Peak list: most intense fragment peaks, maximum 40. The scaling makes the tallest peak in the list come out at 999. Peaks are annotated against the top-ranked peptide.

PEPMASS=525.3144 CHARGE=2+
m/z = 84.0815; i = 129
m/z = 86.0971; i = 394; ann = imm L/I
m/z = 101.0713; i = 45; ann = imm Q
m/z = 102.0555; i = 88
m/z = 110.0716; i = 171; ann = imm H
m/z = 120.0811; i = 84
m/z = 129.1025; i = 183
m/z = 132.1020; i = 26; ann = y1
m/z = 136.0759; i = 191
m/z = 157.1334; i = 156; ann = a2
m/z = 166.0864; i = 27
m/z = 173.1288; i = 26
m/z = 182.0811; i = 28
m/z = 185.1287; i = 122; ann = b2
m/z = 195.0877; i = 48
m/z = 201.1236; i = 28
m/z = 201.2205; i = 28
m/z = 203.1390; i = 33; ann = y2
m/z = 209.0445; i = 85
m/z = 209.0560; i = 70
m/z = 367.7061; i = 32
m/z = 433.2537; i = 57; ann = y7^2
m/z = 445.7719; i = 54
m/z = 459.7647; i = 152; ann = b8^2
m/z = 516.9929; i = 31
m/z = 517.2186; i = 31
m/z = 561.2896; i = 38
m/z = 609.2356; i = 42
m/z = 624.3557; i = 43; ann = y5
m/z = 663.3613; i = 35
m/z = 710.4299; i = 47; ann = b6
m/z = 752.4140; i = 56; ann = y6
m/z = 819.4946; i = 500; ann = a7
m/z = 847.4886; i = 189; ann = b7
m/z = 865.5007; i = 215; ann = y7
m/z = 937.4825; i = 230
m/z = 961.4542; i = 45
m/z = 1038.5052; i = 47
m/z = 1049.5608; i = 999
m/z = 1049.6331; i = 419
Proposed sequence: ALLQRQHAL
How sure: near certain
Mods: none; Chemical formula: C46H80N16O12; Error: +0.1 ppm; Explained intensity: 42%; Protein: Rho guanine nucleotide exchange factor 2 (ARHGEF2, Q92974); Taxon: Homo sapiens; Precursor neutral mass: 1048.614 Da; Order not fixed by the main ion series: A1-L2, R5-Q6

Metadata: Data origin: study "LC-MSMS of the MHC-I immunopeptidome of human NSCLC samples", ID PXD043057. Organism of origin: Homo sapiens. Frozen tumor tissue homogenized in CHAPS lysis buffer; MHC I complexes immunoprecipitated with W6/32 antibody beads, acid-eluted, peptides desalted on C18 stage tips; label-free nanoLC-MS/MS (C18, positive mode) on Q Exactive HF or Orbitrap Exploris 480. The sample: material: lung tumor tissue; clinical group: non-small cell lung carcinoma; extract: MHC class I immunoprecipitation (W6/32), eluted peptides. Keep in mind that nobody digested this sample with a protease before measuring it.